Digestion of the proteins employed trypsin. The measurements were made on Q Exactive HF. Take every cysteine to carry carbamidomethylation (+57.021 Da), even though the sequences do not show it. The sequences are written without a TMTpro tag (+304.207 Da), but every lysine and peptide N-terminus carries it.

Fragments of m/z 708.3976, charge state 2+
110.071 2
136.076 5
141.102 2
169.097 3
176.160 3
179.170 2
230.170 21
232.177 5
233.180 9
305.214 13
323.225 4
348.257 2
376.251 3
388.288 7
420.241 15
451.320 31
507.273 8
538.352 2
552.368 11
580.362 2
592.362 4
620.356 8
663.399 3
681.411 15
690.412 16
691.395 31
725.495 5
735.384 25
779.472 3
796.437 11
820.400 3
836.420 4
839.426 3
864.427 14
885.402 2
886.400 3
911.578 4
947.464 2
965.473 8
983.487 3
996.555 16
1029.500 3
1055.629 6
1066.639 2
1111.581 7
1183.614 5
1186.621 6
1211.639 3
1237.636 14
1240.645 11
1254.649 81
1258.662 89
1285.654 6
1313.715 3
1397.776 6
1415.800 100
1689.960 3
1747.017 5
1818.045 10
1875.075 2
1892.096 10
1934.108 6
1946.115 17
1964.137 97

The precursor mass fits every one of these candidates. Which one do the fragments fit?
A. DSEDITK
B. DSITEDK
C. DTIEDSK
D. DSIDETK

It is D, DSIDETK.

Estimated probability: 0.99
Marked peaks:
m/z 451.320: y1
m/z 735.384: b4
m/z 996.555: y6
m/z 681.411: y3
m/z 420.241: b1
m/z 864.427: b5
m/z 305.214: intact tag
m/z 552.368: y2
m/z 796.437: y4
m/z 507.273: b2
m/z 620.356: b3
m/z 965.473: b6
m/z 592.362: a3
m/z 663.399: y3-H2O
m/z 947.464: b6-H2O